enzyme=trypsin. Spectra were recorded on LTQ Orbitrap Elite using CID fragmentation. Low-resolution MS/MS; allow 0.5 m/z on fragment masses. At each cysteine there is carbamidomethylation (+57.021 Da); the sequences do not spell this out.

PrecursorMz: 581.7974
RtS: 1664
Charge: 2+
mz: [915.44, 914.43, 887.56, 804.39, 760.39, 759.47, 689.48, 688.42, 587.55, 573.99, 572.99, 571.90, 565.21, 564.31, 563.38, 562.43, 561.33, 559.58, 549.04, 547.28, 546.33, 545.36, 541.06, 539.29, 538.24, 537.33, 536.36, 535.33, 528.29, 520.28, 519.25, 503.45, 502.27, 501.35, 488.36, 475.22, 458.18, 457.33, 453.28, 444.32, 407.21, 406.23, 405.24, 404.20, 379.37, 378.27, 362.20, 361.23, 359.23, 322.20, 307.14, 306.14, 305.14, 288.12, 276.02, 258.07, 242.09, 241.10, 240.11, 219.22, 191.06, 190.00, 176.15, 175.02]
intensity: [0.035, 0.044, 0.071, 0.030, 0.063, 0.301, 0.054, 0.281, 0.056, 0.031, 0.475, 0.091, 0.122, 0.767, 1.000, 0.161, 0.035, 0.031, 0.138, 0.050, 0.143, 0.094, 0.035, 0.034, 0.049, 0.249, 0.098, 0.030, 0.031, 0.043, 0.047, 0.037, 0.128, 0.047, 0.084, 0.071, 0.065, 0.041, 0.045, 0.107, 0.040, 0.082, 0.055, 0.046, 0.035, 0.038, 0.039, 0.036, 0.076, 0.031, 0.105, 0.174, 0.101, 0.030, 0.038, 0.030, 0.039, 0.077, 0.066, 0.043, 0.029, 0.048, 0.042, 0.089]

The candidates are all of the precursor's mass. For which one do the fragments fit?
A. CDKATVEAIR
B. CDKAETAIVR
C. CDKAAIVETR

A = CDKATVEAIR. Matched b and y ions by option: 14 for A, 11 for B and 12 for C.

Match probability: 0.99
Marked peaks: y1 175.02, b2-H2O 258.07, b2 276.02, y3 359.23, b3 404.20, y8(2+) 444.32, b4-NH3 458.18, b4 475.22, y4 488.36, y9(2+) 502.27, p-H2O(2+) 572.99, y6 688.42, y6 M+1 689.48, y7 759.47, y7 M+1 760.39, b7 804.39, y8 887.56